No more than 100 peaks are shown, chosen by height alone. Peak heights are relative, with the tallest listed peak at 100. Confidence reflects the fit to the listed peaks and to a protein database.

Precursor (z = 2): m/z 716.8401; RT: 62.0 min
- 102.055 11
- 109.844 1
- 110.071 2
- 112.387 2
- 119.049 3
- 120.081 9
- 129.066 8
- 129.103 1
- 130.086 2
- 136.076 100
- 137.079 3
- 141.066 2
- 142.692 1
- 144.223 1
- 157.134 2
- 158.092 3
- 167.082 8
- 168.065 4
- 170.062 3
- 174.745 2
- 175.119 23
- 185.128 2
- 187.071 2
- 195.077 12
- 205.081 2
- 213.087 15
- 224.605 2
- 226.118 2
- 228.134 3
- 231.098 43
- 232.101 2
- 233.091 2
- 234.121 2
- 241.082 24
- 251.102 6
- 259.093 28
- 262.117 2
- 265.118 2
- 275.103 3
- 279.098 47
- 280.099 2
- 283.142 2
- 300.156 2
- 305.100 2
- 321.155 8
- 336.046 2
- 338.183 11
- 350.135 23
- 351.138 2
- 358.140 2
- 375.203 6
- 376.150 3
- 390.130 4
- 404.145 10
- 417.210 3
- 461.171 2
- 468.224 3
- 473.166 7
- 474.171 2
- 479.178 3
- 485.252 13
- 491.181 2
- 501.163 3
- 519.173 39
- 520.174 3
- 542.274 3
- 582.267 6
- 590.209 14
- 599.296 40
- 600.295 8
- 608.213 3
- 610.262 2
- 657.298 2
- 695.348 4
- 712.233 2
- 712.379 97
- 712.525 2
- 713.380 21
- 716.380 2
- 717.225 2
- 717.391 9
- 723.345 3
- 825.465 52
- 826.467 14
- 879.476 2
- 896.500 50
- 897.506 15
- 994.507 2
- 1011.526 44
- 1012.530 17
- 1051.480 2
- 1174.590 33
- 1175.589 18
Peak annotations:
y(1)	175.119
y(2)	338.183
y(3)	485.252
y(4)	599.296
y(5)	712.379
y(6)	825.465
y(7)	896.500
y(8)	1011.526
y(9)	1174.590
b(2)	259.093
y(1)-NH3	158.092
y(2)-NH3	321.155
y(3)-NH3	468.224
y(4)-NH3	582.267
y(5)-NH3	695.348
y(7)-NH3	879.476
y(8)-NH3	994.507
b(2)-H2O	241.082
b(3)-H2O	404.145
b(4)-H2O	519.173
b(5)-H2O	590.209
a(1)	102.055
a(2)	231.098
internal AI-CO	157.134
internal AI	185.128
internal DA	187.071
internal LN	228.134
internal YD-CO	251.102
internal NF	262.117
internal YD	279.098
internal DAI	300.156
internal YDA	350.135
internal LNF	375.203
internal EYDA	479.178
immonium F	120.081
immonium Y	136.076
immonium Y iso1	137.079
a(2) iso1	232.101
internal YD iso1	280.099
internal YDA iso1	351.138
b(4)-H2O iso1	520.174
y(4) iso1	600.295
y(5) iso1	713.380
y(6) iso1	826.467
y(7) iso1	897.506
y(8) iso1	1012.530
y(9) iso1	1175.589
Ranked matches:
  EEYDAILNFYR | confident, 99%
Chemical formula: C66H93N15O21; Error: -1.0 ppm; Intensity explained: 86%; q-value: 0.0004; Organism: Sordaria macrospora; Neutral mass: 1431.666 Da

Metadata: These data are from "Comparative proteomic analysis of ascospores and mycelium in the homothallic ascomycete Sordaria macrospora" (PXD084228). The sample under study is from Sordaria macrospora. Digestion enzyme: trypsin. Fragmentation: HCD; instrument: Q Exactive HF.